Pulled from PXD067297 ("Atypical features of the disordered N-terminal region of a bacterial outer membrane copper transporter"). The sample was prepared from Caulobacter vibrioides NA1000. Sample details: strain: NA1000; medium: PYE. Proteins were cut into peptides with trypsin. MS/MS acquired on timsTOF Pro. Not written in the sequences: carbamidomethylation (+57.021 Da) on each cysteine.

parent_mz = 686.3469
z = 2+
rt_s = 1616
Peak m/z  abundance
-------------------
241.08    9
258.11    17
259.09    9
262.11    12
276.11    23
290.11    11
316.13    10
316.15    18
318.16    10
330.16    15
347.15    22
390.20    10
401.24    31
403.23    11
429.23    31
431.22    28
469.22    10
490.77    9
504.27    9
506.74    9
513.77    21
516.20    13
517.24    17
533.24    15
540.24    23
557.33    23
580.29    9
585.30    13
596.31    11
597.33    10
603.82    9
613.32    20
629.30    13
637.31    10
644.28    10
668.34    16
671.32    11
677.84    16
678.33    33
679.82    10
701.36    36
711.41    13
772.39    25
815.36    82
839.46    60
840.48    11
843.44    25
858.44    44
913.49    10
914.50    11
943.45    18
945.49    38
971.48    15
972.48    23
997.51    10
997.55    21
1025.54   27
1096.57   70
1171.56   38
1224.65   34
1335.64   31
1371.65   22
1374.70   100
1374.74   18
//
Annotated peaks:
y2 276.11
y3 347.15
y4 533.24
y7 815.36
y8 943.45
y10 1171.56
b3 316.15
b4 429.23
b5 557.33
b7 711.41
b8 839.46
b9 1025.54
b10 1096.57
b11 1224.65
y2-18 258.11
y2-17 259.09
y4-17 516.20
b9-18(2+) 504.27
b11-18(2+) 603.82
a4 401.24
prec-17(2+) 677.84
int TDL 330.16
Matches:
1. VTDLKPGQWAQE | very strong
Precursor error: -2.8 ppm | Intensity explained: 43% | Neutral mass: 1370.679 Da | Order not fixed by the main ion series: V1-T2, P6-G7